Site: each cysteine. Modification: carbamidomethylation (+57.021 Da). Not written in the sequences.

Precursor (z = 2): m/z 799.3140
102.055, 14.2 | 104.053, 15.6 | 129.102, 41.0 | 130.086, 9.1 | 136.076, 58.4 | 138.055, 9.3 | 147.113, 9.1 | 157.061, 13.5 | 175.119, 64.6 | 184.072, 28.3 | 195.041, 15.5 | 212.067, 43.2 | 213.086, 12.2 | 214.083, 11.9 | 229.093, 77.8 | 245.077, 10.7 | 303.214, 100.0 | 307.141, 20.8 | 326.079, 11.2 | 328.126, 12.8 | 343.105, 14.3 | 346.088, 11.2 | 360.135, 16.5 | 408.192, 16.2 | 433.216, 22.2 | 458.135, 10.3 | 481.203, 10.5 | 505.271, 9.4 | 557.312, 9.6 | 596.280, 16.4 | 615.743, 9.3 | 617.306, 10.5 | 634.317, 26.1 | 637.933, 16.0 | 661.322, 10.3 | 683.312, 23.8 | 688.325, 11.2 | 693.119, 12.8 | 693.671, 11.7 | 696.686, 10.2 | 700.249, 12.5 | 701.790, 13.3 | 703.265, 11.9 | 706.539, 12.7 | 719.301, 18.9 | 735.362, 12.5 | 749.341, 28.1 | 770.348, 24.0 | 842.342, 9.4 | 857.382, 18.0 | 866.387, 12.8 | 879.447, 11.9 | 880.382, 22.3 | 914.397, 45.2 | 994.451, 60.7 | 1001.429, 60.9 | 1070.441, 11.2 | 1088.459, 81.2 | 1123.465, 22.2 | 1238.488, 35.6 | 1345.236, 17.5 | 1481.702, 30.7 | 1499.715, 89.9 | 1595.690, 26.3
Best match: NNMDENMDESDKR 0.99
Molecular formula: C59H96N20O28S2
Monoisotopic mass: 1596.6144 Da
Precursor mass error: -0.6 ppm
Matched intensity: 33%
Bond coverage: 9 of 12
Source protein: Nucleosome-remodeling factor subunit BPTF (BPTF, Q12830)
Measured neutral mass: 1596.613 Da
Stretches of unproven order: E5-N6, S10-D11
Identified fragments: 175.119 y(1); 303.214 y(2); 505.271 y(4); 634.317 y(5); 749.341 y(6); 880.382 y(7); 1123.465 y(9); 1238.488 y(10); 229.093 b(2); 360.135 b(3); 212.067 b(2)-NH3; 343.105 b(3)-NH3; 458.135 b(4)-NH3; 703.265 b(12)-H2O 2+; 102.055 immonium E; 104.053 immonium M

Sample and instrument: This sample is of Homo sapiens origin. Sample conditions: strain: HCT116 RAD21-mAID-mClover OsTIR1; material: chromatin-bound protein immunoprecipitate. Proteolysis: trypsin. Instrument | Q Exactive. These are deconvoluted peaks, so an ion of higher charge, the precursor included, can appear at its 1+ m/z.